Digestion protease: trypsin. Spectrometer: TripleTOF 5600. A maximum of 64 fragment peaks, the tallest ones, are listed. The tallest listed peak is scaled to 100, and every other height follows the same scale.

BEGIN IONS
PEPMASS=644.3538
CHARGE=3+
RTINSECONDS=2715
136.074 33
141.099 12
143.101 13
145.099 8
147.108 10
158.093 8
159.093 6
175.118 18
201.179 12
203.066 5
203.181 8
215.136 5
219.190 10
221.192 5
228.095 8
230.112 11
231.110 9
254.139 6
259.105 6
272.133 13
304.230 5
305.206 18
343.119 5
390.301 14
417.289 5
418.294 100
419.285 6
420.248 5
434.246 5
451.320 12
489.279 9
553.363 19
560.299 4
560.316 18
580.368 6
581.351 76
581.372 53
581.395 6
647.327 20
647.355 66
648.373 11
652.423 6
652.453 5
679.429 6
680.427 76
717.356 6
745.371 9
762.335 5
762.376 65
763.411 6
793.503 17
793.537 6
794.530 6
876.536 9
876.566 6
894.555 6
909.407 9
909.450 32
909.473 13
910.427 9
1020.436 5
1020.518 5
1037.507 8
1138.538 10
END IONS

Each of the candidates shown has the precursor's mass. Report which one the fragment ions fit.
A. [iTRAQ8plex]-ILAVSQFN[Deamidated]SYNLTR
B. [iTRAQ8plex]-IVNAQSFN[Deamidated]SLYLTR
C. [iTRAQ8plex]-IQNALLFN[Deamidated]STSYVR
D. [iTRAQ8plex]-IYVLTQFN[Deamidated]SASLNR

Option D. Count of matched b and y ions: 2 for A, 2 for B, 2 for C and 13 for D.

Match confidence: 0.99
Annotation:
175.118,y1
489.279,y4
560.316,y5
647.355,y6
762.376,y7
909.450,y8
1037.507,y9
1138.538,y10
418.294,b1
581.351,b2
680.427,b3
793.503,b4
894.555,b5
158.093,y1-17
272.133,y2-17
876.536,b5-18
390.301,a1
553.363,a2
652.423,a3
203.066,N[Deamidated]S internal
230.112,TQ internal
136.074,immonium Y